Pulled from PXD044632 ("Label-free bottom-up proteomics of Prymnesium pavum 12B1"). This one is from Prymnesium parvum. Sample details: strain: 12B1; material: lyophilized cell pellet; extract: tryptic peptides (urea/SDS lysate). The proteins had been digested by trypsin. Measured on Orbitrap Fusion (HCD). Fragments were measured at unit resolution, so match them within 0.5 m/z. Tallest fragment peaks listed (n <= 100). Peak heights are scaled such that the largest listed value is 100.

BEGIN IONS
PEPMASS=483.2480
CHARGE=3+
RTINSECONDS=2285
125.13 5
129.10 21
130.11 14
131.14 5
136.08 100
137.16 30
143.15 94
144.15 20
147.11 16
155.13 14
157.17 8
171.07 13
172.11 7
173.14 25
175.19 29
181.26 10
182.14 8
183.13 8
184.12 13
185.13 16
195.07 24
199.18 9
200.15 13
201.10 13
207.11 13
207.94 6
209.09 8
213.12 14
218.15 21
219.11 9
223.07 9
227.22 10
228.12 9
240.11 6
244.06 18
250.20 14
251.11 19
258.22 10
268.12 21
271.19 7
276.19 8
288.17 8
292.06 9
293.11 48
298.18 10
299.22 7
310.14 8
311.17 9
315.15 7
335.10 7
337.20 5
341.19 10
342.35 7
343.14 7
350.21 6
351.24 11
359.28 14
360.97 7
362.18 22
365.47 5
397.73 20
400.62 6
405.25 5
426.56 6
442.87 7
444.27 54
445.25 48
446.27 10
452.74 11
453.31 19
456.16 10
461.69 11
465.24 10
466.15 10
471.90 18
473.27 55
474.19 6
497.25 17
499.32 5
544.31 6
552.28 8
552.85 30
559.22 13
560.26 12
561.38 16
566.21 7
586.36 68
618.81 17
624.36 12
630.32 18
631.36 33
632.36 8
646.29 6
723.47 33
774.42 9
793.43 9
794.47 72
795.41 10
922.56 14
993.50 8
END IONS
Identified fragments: 175.19 is y1 | 184.12 is a2 | 195.07 is b2-NH3 | 271.19 is y2-NH3 | 288.17 is y2 | 310.14 is b3-NH3 | 341.19 is y3-H2O | 359.28 is y3 | 362.18 is y6++ | 397.73 is y7++ | 461.69 is y8++ | 473.27 is y4 | 474.19 is y4 isotope | 497.25 is y9++ | 561.38 is y10++ | 586.36 is y5 | 618.81 is y11++ | 723.47 is y6 | 794.47 is y7 | 795.41 is y7 isotope | 922.56 is y8 | 993.50 is y9
Candidate: NPDQAQAHLNAIR - confident
Monoisotopic mass: 1446.7328 Da
Precursor error: -7.3 ppm
Explained intensity: 29%
Cleavages seen: 11 of 12
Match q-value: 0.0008
Source protein: Protein-tyrosine-phosphatase (AB1Y20_000411, A0AB34KAD0)
Organism: Prymnesium parvum
Residues the ladder does not order: N1-P2